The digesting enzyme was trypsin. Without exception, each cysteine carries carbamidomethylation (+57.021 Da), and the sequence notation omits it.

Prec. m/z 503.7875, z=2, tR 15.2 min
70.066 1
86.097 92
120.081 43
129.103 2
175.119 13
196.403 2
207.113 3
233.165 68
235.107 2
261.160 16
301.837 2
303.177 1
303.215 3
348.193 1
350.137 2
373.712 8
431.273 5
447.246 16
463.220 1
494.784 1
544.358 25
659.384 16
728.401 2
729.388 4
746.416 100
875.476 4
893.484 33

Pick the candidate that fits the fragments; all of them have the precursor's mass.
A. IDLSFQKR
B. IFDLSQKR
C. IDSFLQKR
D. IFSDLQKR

Best fit: D

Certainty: very strong
Annotated peaks: 86.097 imm(L/I), 120.081 imm(F), 175.119 y1, 207.113 internal-FS-CO, 233.165 a2, 235.107 internal-FS, 261.160 b2, 303.215 y2, 348.193 b3, 350.137 internal-FSD, 373.712 y6^2, 431.273 y3, 447.246 y7^2, 463.220 b4, 494.784 prec-H2O^2, 544.358 y4, 659.384 y5, 728.401 y6-H2O, 729.388 y6-NH3, 746.416 y6, 875.476 y7-H2O, 893.484 y7